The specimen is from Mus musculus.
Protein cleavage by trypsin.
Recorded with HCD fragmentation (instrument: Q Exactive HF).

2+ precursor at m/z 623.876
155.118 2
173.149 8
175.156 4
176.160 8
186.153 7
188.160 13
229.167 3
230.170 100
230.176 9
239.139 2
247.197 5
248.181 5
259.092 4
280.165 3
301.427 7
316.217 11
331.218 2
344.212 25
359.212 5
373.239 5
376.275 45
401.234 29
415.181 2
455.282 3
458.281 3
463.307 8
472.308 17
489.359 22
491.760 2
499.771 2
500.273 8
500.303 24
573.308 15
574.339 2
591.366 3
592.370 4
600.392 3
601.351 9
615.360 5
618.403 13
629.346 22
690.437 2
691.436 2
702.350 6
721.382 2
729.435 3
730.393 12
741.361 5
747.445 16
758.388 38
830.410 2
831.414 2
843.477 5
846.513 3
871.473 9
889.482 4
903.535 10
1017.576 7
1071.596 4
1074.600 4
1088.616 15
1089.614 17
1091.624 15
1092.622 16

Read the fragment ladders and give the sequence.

With m/z 623.876 and charge 2+, the precursor has a neutral mass of 1245.737 Da.

y series | from C-terminus | start H2O + H+ (19.018):
y1 376.275: +357.257 = K(+229.16)
y2 489.359: +113.084 = L/I
y3 618.403: +129.044 = E
y4 747.445: +129.042 = E
y5 846.513: +99.068 = V
y6 903.535: +57.022 = G
Spacing between the final y ion and MH+: 343.21 = N with the terminal +229.16

b ladder, read from the N-terminal end, beginning with a proton (1.007):
b1 344.212: +343.205 = N with the terminal +229.16
b2 401.234: +57.022 = G
b3 500.303: +99.069 = V
b4 629.346: +129.043 = E
b5 758.388: +129.042 = E
b6 871.473: +113.085 = L/I
How far from the last b ion to MH+ minus water? 357.26 = K(+229.16)

The match is [+229.1629]-NGVEEIK[+229.1629] (calculated mass 1245.733 Da). The steps do not tell L from I, so the letters chosen there are not shown by the ladders.

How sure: secure, 99%
Peaks accounted for:
376.275: y1
489.359: y2
618.403: y3
747.445: y4
846.513: y5
903.535: y6
344.212: b1
401.234: b2
500.303: b3
629.346: b4
758.388: b5
871.473: b6
600.392: y3-H2O
729.435: y4-H2O
741.361: b5-NH3
316.217: a1
373.239: a2
472.308: a3
601.351: a4
730.393: a5
843.477: a6
615.360: precursor-NH3(2+)
259.092: internal EE
415.181: internal GVEE
230.170: tag ion